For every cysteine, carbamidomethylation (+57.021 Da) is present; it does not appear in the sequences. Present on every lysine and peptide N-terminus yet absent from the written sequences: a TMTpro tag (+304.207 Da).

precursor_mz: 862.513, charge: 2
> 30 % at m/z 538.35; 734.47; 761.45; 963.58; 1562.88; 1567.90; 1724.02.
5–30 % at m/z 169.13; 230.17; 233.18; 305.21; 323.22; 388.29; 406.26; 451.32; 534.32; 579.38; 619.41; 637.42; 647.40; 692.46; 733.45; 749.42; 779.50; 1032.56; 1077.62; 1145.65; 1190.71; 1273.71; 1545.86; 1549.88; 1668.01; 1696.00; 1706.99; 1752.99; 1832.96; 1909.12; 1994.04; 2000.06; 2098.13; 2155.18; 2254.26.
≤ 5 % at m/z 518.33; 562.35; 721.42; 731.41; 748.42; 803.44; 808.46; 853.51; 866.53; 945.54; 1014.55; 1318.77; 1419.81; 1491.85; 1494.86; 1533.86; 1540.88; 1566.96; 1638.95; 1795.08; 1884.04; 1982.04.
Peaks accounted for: 305.21 -> intact tag; 406.26 -> b1; 451.32 -> y1; 534.32 -> b2; 562.35 -> y2-NH3; 579.38 -> y2; 619.41 -> a3; 647.40 -> b3; 692.46 -> y3; 733.45 -> a4; 761.45 -> b4; 779.50 -> y4; 853.51 -> parent-H2O^2; 866.53 -> y5; 945.54 -> b6; 963.58 -> y6; 1014.55 -> b7-H2O; 1032.56 -> b7; 1077.62 -> y7; 1145.65 -> b8; 1190.71 -> y8; 1273.71 -> b9; 1318.77 -> y9; 1724.02 -> parent
Matches:
* TQLNPSSLQK, probability 99%
Modifications: only the fixed ones; Monoisotopic mass: 1723.0125 Da; Share of listed intensity explained: 48%; Bond coverage: 9 of 9; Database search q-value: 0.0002; Organism: Rattus norvegicus; Observed mass: 1723.011 Da; Order taken from the database: none

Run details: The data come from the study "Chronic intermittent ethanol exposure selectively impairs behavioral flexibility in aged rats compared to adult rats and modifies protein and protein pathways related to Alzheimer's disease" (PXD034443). The biological source of the sample is Rattus norvegicus. The sample: material: hippocampus; time: young adult (8 weeks old at start); tmt mix: ethanol gavage and water gavage rats; fraction: 10. The peptides result from digestion with trypsin. The instrument in this experiment was Q Exactive HF.